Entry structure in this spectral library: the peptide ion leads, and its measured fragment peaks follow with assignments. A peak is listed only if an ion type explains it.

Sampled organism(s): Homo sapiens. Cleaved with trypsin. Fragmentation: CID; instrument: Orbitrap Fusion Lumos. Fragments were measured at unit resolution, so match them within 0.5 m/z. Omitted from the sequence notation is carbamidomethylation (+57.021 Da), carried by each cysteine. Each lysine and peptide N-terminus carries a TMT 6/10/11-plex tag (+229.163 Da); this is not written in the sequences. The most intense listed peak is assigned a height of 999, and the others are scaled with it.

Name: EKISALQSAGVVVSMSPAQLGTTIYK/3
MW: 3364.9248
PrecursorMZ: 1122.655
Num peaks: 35
539.3 137 y2
652.2 80 y3
704.4 42 y11++
722.5 124 b10++
753.5 54 y4
771.9 331 b11++
821.5 452 b12++
854.4 52 y5
871.1 474 b13++
905.6 156 b14-H2O++
911.4 304 y6
914.6 344 b14++
971.1 636 b15-H2O++
979.9 83 b15++
1014.6 171 b16-H2O++
1023.6 999 b16++
1107.8 50 b18++
1171.7 194 b19++
1228.2 407 b20++
1256.6 79 b21++
1307.2 62 b22++
1320.6 539 y10
1321.6 368 y10 iso1
1357.7 103 b23++
1405.4 150 b24-H2O++
1407.7 387 y11
1408.6 225 y11 iso1
1414.4 159 b24++
1496.0 176 b25++
1538.7 67 y12
1542.9 43 b11
1625.7 193 y13
1626.7 96 y13 iso1
1724.8 58 y14
1823.8 47 y15
P(correct): 99%

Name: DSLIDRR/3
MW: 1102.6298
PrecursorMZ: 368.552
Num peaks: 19
166.1 999 y2++
175.1 177 y1
280.1 69 y4++
313.1 56 y2-H2O
314.1 89 y2-NH3
331.2 66 y2
345.1 300 b1
362.5 237 parent-H2O+++
380.2 474 y6++
428.2 68 y3-H2O
429.1 188 y3-NH3
432.1 124 b2
446.2 60 y3
465.0 154 b6++
545.2 245 b3
546.1 36 b3 iso1
658.3 30 b4
773.2 369 b5
774.2 111 b5 iso1
P(correct): 99%

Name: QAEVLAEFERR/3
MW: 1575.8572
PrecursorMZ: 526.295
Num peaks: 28
166.1 416 y2++
175.1 221 y1
304.2 294 y4++
331.1 78 y2
368.6 81 y5++
385.5 102 b5++
429.1 73 b2
460.3 113 y3
510.4 710 y8++
520.1 526 parent-H2O+++
558.2 590 b3
590.2 207 y4-NH3
607.2 84 y4
610.2 128 y10++
657.2 741 b4
658.2 188 b4 iso1
701.8 999 b10++
719.2 135 y5-NH3
736.2 96 y5
770.3 243 b5
771.3 100 b5 iso1
790.2 196 y6-NH3
807.2 70 y6
841.4 120 b6
970.3 192 b7
971.3 98 b7 iso1
1246.5 348 b9
1247.5 249 b9 iso1
P(correct): 99%

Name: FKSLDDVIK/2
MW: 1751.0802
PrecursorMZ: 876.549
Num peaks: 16
376.2 338 y1
582.8 245 b6++
588.3 937 y3
589.3 146 y3 iso1
632.5 99 b7++
703.3 464 y4
734.3 183 b2
821.4 127 b3
867.5 388 parent-H2O++
934.4 110 b4
1049.4 999 b5
1050.5 234 b5 iso1
1164.5 866 b6
1165.5 206 b6 iso1
1263.6 210 b7
1375.7 123 y8
P(correct): 99%

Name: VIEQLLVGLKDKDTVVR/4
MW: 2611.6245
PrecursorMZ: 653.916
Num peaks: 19
329.1 53 b1
442.2 63 b2
563.4 114 y11+++
571.2 123 b3
601.1 112 y12+++
681.3 129 b4-H2O or y14+++
699.3 235 b4
700.3 85 b4 iso1
709.9 67 y8++
713.9 999 b13+++
762.2 163 y16+++
766.4 65 y9++
780.6 177 b15+++
795.2 570 y10++
812.4 166 b5
834.0 284 b11++
844.3 219 y11++
901.1 167 y12++
925.4 63 b6
P(correct): 99%